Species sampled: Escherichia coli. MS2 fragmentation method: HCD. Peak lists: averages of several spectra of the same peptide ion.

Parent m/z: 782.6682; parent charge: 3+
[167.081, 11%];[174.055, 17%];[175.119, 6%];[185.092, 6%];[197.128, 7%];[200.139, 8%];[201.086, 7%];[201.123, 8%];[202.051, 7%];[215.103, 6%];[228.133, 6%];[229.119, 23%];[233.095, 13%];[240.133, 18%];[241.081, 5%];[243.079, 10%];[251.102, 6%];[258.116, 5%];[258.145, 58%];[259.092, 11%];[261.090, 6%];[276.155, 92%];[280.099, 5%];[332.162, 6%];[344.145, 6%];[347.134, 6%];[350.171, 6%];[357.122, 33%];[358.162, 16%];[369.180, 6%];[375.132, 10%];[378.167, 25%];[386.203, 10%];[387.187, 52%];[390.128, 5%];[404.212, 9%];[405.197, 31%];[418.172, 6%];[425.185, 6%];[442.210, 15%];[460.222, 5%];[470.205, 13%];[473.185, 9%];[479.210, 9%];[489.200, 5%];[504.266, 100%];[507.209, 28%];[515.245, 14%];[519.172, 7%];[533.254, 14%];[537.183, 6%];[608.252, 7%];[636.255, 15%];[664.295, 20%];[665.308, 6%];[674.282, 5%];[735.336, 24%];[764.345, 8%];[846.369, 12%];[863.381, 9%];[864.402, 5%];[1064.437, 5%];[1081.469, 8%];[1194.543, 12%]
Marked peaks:
y2+ +EK: 276.16
y3+ +Q: 404.21
y4+ +E: 533.25
y5+ +M: 664.30
y6+ +A: 735.34
y7+ +Q: 863.38
y8+ +W(diox): 1081.47
y9+ +L: 1194.54
b2+ +EM: 261.09
b3+ +N: 375.13
b6+ +IAD: 674.28
y2-H2O+: 258.15
y3-H2O+: 386.20
y3-NH3+: 387.19
y4-H2O+: 515.25
y7-NH3+: 846.37
y8-NH3+: 1064.44
b2-H2O+: 243.08
b3-H2O+: 357.12
b4-H2O+: 470.21
a2+: 233.10
a3+: 347.13
internal NI-CO: 200.14
internal AE: 201.09
internal NI: 228.13
internal LW(diox): 332.16
internal W(diox)QA: 418.17
internal LW(diox)Q: 460.22
y5+ isotope: 665.31
Likeliest peptide: EMNIADYDAELW(diox)QAMEQEK
Probability: 0.99
Bonds covered: 11 of 18; Protein's organism: Escherichia coli; Residues the ladder does not order: E1-M2, I4-D6, Y7-E10, E18-K19